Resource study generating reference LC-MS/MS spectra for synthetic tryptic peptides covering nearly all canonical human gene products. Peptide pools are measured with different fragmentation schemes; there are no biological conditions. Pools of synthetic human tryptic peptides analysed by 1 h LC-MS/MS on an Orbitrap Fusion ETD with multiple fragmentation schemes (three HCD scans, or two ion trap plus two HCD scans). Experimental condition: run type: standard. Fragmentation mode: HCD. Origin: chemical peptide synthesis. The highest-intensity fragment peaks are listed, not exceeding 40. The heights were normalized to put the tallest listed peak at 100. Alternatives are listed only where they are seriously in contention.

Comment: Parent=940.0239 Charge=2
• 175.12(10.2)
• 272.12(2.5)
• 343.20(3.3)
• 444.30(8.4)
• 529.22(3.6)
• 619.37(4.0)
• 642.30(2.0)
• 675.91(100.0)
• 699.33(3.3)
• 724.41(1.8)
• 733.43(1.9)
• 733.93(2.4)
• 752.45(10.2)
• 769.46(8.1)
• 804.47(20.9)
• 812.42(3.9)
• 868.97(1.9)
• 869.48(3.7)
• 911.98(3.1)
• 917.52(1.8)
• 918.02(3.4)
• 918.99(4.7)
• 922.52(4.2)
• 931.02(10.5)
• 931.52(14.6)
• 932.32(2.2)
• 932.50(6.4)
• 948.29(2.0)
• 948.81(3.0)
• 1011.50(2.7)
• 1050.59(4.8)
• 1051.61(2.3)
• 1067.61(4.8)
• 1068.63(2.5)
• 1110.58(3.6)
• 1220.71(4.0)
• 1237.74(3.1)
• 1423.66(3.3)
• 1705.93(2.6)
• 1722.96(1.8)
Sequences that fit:
* AAEAADLGLGAAVPVELRR | confident
Intensity explained: 79%
Backbone bonds with an ion: 10 of 18
Measured neutral mass: 1878.033 Da
Stretches of unproven order: A1-E3, G10-A12, P14-E16, L17-R18
Fragment annotation:
mz,ion
175.12,y1
272.12,b3
444.30,y3
529.22,b6
619.37,y12++
642.30,b7
675.91,y13++
699.33,b8
733.43,y14++
733.93,y14++ isotope
752.45,y6-NH3
769.46,y6
804.47,y16++
812.42,b9
931.02,prec-H2O++
931.52,prec-NH3++
1011.50,b12
1050.59,y10-NH3
1110.58,b13
1220.71,y12-NH3
1237.74,y12